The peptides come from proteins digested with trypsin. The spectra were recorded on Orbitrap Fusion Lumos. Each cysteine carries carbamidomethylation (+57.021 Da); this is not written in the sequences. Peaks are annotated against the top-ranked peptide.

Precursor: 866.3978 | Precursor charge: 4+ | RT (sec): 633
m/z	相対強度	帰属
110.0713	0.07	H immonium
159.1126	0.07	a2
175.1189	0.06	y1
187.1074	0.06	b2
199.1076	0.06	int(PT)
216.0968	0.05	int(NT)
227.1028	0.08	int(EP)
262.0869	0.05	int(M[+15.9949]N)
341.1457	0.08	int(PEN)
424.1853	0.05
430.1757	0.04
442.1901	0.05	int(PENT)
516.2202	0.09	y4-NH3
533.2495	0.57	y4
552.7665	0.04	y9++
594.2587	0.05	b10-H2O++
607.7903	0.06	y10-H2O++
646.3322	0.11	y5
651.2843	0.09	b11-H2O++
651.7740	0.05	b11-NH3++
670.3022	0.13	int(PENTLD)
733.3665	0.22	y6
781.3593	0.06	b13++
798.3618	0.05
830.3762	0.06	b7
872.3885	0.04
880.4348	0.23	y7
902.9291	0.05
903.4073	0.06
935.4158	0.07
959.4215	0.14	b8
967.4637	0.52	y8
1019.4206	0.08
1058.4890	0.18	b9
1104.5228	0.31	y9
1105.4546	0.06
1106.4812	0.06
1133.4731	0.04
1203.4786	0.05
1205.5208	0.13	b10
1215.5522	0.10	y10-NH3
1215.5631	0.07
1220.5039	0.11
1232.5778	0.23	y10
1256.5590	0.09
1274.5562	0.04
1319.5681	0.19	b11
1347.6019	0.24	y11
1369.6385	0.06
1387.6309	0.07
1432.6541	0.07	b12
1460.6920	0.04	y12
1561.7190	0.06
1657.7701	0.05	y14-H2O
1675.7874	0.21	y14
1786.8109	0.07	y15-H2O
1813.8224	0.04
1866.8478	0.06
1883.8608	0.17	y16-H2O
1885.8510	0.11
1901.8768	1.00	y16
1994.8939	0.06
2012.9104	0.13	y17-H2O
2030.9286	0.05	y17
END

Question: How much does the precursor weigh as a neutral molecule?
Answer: From (m/z − 1.00728) × 4 we get 3461.562 Da.

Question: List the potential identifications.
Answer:
1. VSNTQYHEVM[+15.9949]NLEPENTLDQHSFSLPTCR - 0.99

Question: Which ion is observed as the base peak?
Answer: m/z 1901.8768 = y16; the last 16 residues (PENTLDQHSFSLPTCR), charge 1+.

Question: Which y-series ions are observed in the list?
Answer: y1, y4, y5, y6, y7, y8, y9, y10, y11, y12, y14, y16 and y17.

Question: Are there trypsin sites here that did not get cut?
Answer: No missed sites.

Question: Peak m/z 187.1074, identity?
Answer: m/z 187.1074 is b2: the first 2 residues (VS), charge 1+.